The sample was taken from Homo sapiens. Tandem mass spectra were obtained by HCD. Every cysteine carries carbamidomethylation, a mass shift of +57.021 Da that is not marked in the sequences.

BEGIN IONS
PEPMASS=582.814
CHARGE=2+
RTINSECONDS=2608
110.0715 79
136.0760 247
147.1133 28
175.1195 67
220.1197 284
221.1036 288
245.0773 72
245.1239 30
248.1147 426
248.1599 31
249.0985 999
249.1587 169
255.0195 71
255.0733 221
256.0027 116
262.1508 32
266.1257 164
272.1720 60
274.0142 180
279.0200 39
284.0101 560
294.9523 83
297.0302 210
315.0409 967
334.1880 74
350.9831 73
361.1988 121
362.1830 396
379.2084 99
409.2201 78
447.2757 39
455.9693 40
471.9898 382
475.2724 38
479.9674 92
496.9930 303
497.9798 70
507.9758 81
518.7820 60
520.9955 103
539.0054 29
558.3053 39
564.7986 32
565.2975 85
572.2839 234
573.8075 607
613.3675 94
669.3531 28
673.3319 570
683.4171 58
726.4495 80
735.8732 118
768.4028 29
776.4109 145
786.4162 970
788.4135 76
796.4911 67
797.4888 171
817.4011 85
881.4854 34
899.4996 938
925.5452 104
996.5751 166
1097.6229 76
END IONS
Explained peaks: Imm-H (110.0715), Imm-Y (136.0760), y1 (175.1195), y2-NH3 (245.1239), b2-H2O (248.1147), b2-NH3 (249.0985), y2 (262.1508), b2 (266.1257), b3-H2O (361.1988), b3-NH3 (362.1830), b3 (379.2084), y3 (409.2201), b4-NH3 (475.2724), y8++ (518.7820), y4 (572.2839), precursor-H2O++ (573.8075), y5 (673.3319), y6-H2O (768.4028), y6 (786.4162), y7-H2O (881.4854), y7 (899.4996)
Interpretation: QHILTYFSR [0.99]
Mods: none | Formula: C54H81N15O14 | Calculated monoisotopic mass: 1163.6087 Da | Matched intensity: 51% | Backbone bonds with an ion: 8 of 8 | Protein's organism: Homo sapiens | Precursor neutral mass: 1163.613 Da | Stretches of unproven order: none